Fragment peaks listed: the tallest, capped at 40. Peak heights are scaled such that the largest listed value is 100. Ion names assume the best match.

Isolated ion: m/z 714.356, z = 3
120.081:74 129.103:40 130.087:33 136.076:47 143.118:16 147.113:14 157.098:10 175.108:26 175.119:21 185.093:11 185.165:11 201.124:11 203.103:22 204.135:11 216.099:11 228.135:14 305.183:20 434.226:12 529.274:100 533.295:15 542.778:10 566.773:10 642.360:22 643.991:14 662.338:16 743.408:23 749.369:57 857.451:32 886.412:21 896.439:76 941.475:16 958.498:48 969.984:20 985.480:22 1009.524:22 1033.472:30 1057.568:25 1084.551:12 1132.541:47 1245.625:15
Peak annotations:
147.113,y1 +K
204.135,y2 +G
305.183,y3 +T
434.226,y4 +E
533.295,y5 +V
662.338,y6 +E
749.369,y7 +S
896.439,y8 +F
1009.524,y9 +I
969.984,y17++
203.103,b2 +TT
1033.472,b9
1132.541,b10 +V
566.773,b10++
1245.625,b11 +I
129.103,y1-H2O
130.087,y1-NH3
185.093,b2-H2O
886.412,b8-H2O
175.108,a2
120.081,immonium F
Candidate peptides: {"TTTDIDKEEVIFSEVETGK": "99%"}
Modifications: none; Explained intensity: 56%; Bond coverage: 11 of 18; Precursor neutral mass: 2140.046 Da; Stretches of unproven order: T3-E9

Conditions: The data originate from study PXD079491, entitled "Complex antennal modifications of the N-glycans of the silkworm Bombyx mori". The specimen is from Bombyx mori. Silkworm proteins, HILIC-enriched and trypsin-digested in solution (or gel bands in-gel digested), run on an Ultimate 3000 nano-HPLC with PepMap precolumn and a Q Exactive HF by LC-MS/MS. Experimental condition: extract: HILIC glycopeptide enrichment, trypsin in-solution digest. Proteolytic enzyme: trypsin. Fragment spectra were generated by HCD and measured on Q Exactive HF.